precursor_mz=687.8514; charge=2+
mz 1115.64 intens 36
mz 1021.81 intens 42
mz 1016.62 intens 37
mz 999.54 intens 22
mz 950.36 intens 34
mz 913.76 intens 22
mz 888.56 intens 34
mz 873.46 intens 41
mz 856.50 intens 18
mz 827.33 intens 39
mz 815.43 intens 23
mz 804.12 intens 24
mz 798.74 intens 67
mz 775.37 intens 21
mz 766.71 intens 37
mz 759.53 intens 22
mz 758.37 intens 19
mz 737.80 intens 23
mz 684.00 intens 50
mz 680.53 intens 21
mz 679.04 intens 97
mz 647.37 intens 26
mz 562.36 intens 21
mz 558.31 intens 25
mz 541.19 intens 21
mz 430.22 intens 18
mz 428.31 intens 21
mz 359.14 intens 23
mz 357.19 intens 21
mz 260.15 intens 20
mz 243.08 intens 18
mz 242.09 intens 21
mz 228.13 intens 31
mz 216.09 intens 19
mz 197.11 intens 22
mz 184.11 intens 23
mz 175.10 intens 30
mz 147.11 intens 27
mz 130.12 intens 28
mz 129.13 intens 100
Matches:
1. QMVQLQEELEK [near certain, 98%]
PTMs: none
Theoretical neutral mass: 1373.6861 Da
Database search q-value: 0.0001
Protein match: Pericentrin (Pcnt, P48725)
Position in protein: 1354-1364
Measured neutral mass: 1373.688 Da
Assignments: 129.13 y1-H2O | 679.04 prec-H2O 2+ | 1016.62 y8 | 1115.64 y9 | 888.56 y7 | 147.11 y1 | 647.37 y5 | 558.31 y9 2+ | 359.14 b3 | 999.54 y8-NH3 | 775.37 y6 | 242.09 b2-H2O | 260.15 b2 | 758.37 y6-NH3

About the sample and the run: The sample was prepared from Mus musculus. Experimental condition: strain: TX1072 female embryonic stem cell line or derived clone; material: embryonic stem cell nuclear extract; extract: anti-FLAG immunoprecipitation, on-bead digest. The protein sample was treated with trypsin for digestion. Instrument: Orbitrap Fusion, HCD. Fragment tolerance: 0.5 m/z.